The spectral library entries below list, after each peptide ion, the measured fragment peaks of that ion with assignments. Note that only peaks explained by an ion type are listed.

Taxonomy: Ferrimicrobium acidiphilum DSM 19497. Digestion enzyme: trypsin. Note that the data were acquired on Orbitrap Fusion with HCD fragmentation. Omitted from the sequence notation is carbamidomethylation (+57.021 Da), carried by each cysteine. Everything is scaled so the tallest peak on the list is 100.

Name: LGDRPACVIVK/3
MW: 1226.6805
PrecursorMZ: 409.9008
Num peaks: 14
129.10 7 y1-H2O
130.09 7 y1-NH3
143.12 2 a2
147.11 13 y1
171.11 2 b2
246.18 13 y2
359.27 3 y3
435.22 5 b8²⁺
471.78 12 y8²⁺
529.30 13 y9²⁺
557.81 100 y10²⁺
786.46 4 y7
841.43 9 a8
869.43 35 b8
ID confidence: confident, 99%

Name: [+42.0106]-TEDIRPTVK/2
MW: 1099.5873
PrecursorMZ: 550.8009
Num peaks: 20
116.07 17 a1
129.10 44 y1-H2O
130.09 28 y1-NH3
144.07 38 b1
147.11 100 y1
255.10 43 b2-H2O
357.24 62 y6²⁺
444.28 35 y4
479.27 70 y8²⁺
541.79 27 parent-H2O²⁺
542.29 30 parent-NH3²⁺
600.38 54 y5
657.32 36 b5
713.47 61 y6
828.49 56 y7
837.42 34 b7-H2O
855.42 73 b7
926.49 84 a8
954.49 95 b8
957.54 68 y8
ID confidence: confident, 99%

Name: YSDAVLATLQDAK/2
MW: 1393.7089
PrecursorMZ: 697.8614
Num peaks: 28
136.08 22 imm. Y
147.11 2 y1
223.11 8 a2
233.09 3 b2-H2O
251.10 9 b2
274.10 5 SDA internal
286.14 4 DAV internal
333.18 5 y3
348.12 8 b3-H2O
366.13 20 b3
373.17 10 SDAV internal
409.17 4 a4
437.17 20 b4
443.23 4 y4-H2O
461.24 6 y4
508.24 13 a5
518.22 5 b5-H2O
536.24 13 b5
649.32 6 b6
675.37 31 y6
746.41 58 y7
821.41 4 b8
841.48 3 y8-H2O
859.49 100 y8
958.56 35 y9
1029.60 11 y10
1144.62 22 y11
1231.65 10 y12
ID confidence: confident, 99%